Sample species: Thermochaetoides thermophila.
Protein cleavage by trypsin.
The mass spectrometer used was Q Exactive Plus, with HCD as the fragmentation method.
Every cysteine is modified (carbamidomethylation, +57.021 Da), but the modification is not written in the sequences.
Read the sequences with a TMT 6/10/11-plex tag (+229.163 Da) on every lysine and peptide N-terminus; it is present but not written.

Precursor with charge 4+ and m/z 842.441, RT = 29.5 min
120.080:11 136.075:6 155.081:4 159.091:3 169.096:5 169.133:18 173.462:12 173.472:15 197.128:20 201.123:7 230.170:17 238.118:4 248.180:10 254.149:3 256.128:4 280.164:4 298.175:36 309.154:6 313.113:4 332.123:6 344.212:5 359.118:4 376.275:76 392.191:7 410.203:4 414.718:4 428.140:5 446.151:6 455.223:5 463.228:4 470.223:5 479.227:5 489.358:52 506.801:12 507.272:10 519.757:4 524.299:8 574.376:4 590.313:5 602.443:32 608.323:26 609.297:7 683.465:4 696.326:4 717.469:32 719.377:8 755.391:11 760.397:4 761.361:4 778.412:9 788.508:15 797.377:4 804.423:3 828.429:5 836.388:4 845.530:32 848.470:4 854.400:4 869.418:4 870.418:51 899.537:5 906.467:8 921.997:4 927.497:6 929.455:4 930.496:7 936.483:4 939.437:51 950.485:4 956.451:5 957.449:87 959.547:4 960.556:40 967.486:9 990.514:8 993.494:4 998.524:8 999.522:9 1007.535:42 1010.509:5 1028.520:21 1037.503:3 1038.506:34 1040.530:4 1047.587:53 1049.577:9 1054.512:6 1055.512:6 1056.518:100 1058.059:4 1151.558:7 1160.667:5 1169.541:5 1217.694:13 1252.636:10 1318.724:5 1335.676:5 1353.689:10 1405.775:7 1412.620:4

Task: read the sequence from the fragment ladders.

Precursor m/z 842.441 at 4+ works out to 3365.735 Da neutral mass.

y ladder as read from the C-terminus, with water plus a proton (19.018) as the base:
y1 376.275: +357.257 = K(+229.16)
y2 489.358: +113.083 = L/I
y3 602.443: +113.085 = L/I
y4 717.469: +115.026 = D
y5 788.508: +71.039 = A
y6 845.530: +57.022 = G
y7 960.556: +115.026 = a mass that would fit D
y8 1047.587: +87.031 = S
y9 1160.667: +113.080 = L/I
y10 1217.694: +57.027 = G
y12 1405.775: +188.081 = a gap that fits G + M, or S + T (order open)
From the last y ion to the intact peptide (MH+): 1960.97 = an unresolved gap

The b ladder begins at 1.007 (a proton) and is read from the N-terminus:
b1 344.212: +343.205 = N with the terminal +229.16
b2 507.272: +163.060 = Y
b3 608.323: +101.051 = T
b4 755.391: +147.068 = F
b5 870.418: +115.027 = D
b6 957.449: +87.031 = S
b7 1056.518: +99.069 = V
b9 1252.636: +196.118 = a gap that fits P + V (order open)
b10 1353.689: +101.053 = T

Given the precursor mass, the b ion at 1353.689 and the y ion at 1405.775 break bonds that are 608.29 apart: an unresolved gap

From these steps alone: NYTFDSV[196.118]T[608.29][188.081]GLS[115.026]GADLLK. I and L are not distinguished.

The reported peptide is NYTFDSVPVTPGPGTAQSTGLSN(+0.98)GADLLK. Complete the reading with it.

PV accounts for the 196.118 gap (calc. 196.121).
PGPGTAQ accounts for the 608.29 gap (calc. 608.292).
ST accounts for the 188.081 gap (calc. 188.080).
N(+0.98) accounts for the 115.026 gap (calc. 115.027).
Peptide mass: 3365.740 Da (calculated).

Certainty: 99%
Identified fragments: 120.080 F immonium; 136.075 Y immonium; 155.081 int(PG); 169.133 int(VP-CO); 197.128 int(VP); 201.123 int(VT); 230.170 whole tag; 238.118 int(TPG-H2O); 256.128 int(TPG); 280.164 int(PVT-H2O); 298.175 int(PVT); 309.154 int(PGPG); 344.212 b1; 359.118 int(N(+0.98)GAD); 376.275 y1; 410.203 int(PGPGT); 455.223 int(PGTAQ); 489.358 y2; 507.272 b2; 524.299 y8 2+; 590.313 b3-H2O; 602.443 y3; 608.323 b3; 717.469 y4; 755.391 b4; 788.508 y5; 845.530 y6; 870.418 b5; 929.455 a6; 930.496 y17 2+; 939.437 b6-H2O; 957.449 b6; 960.556 y7; 998.524 y19-H2O 2+; 1007.535 y19 2+; 1028.520 a7; 1038.506 b7-H2O; 1047.587 y8; 1056.518 b7; 1058.059 y20 2+; 1160.667 y9; 1217.694 y10; 1252.636 b9; 1335.676 b10-H2O; 1353.689 b10; 1405.775 y12